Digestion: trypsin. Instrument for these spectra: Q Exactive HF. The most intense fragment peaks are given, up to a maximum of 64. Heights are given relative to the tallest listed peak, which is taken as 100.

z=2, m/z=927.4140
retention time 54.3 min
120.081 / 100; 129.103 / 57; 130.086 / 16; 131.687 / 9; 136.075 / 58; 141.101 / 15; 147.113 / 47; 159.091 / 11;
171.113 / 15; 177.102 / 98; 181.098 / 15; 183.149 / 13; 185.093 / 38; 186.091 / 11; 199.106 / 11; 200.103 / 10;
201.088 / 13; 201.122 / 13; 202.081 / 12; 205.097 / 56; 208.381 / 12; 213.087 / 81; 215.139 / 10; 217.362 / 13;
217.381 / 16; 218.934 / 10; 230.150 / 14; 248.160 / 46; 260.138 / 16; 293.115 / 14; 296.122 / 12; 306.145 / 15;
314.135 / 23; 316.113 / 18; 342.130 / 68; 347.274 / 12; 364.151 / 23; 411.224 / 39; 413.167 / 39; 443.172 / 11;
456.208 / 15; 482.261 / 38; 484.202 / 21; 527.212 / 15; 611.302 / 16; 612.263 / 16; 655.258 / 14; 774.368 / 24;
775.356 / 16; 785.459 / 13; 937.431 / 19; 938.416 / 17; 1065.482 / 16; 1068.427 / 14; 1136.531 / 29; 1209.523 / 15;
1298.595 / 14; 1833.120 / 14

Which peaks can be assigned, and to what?
120.081 -> imm F | 129.103 -> y1-H2O | 130.086 -> y1-NH3 | 136.075 -> imm Y | 147.113 -> y1 | 171.113 -> internal-TP-CO | 177.102 -> a2 | 181.098 -> internal-TP-H2O | 185.093 -> internal-PD-CO | 199.106 -> internal-TP | 200.103 -> internal-AQ | 201.088 -> internal-EA | 205.097 -> b2 | 213.087 -> internal-PD | 230.150 -> y2-H2O | 248.160 -> y2 | 293.115 -> internal-YE | 296.122 -> internal-TPD-H2O | 306.145 -> b3 | 314.135 -> internal-TPD | 316.113 -> internal-DEA | 342.130 -> internal-PDE | 364.151 -> internal-YEA | 411.224 -> y3 | 413.167 -> internal-PDEA | 482.261 -> y4 | 484.202 -> internal-PDEAA | 527.212 -> internal-YYEA | 611.302 -> y5 | 612.263 -> internal-PDEAAQ | 774.368 -> y6 | 937.431 -> y7 | 1065.482 -> y8 | 1136.531 -> y9

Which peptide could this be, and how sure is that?
GFTPDEAAQYYEAYTK, near certain, 99%

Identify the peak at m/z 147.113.
The signal at m/z 147.113 corresponds to y1, namely the last residue (K), charge 1+.

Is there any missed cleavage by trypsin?
Zero missed sites.

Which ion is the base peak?
The ion at m/z 120.081 is imm F, corresponding to the immonium ion of phenylalanine.